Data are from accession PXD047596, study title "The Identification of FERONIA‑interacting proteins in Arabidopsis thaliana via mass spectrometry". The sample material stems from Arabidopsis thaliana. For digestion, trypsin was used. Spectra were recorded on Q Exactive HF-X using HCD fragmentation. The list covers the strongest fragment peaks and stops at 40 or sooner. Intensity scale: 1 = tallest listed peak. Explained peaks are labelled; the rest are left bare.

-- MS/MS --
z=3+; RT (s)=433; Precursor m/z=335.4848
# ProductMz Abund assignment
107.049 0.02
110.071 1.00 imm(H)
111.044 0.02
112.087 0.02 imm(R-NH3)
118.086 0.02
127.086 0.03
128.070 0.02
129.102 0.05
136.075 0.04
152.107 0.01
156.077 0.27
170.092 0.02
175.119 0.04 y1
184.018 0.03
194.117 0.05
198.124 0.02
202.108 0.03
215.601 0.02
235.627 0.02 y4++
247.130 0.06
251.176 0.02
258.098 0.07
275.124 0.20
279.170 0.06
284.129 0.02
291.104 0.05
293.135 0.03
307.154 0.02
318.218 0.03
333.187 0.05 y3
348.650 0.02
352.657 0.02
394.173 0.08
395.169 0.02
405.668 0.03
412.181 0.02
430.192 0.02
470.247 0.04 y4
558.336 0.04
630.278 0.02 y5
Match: LNM[+15.9949]C[+57.0215]HGTR (95%)
Mods: oxidation on M3 and carbamidomethylation on C4 | Chemical formula: C38H65N15O13S2 | Theoretical neutral mass: 1003.4328 Da | Precursor error: -0.2 ppm | Backbone bonds with an ion: 4 of 7 | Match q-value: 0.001 | Observed mass: 1003.433 Da